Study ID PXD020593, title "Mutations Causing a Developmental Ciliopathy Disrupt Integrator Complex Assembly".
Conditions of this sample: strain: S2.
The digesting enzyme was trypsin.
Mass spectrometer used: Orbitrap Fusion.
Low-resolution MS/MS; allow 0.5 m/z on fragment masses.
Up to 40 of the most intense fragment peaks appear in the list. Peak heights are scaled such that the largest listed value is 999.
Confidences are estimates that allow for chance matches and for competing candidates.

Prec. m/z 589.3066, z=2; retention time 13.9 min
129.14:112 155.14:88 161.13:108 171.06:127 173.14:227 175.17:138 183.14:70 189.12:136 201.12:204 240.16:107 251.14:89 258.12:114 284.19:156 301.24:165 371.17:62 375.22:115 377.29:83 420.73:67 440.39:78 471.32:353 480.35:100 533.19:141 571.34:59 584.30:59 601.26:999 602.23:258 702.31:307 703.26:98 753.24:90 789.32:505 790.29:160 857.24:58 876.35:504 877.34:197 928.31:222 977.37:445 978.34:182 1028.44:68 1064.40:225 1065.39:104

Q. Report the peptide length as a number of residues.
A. Length: 11 residues.

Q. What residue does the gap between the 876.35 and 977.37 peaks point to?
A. The step is 101.02; threonine (T) has residue mass 101.05 and matches it.

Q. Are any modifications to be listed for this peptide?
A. Nope.

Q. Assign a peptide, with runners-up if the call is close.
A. LSTSSTPESIR
Estimated probability: 99%

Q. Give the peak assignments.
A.
- a2, 173.14
- y1, 175.17
- b2-H2O, 183.14
- b2, 201.12
- b3-H2O, 284.19
- y5²⁺, 301.24
- b4-H2O, 371.17
- y3, 375.22
- y9-H2O²⁺, 480.35
- y10²⁺, 533.19
- y5-NH3, 584.30
- y5, 601.26
- y5+i, 602.23
- y6, 702.31
- y6+i, 703.26
- y7, 789.32
- y7+i, 790.29
- y8, 876.35
- y8+i, 877.34
- y9, 977.37
- y9+i, 978.34
- y10, 1064.40
- y10+i, 1065.39

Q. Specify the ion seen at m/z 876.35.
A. The ion observed at m/z 876.35 is y8. It represents the last 8 residues (SSTPESIR), charge 1+.

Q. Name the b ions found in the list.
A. b2.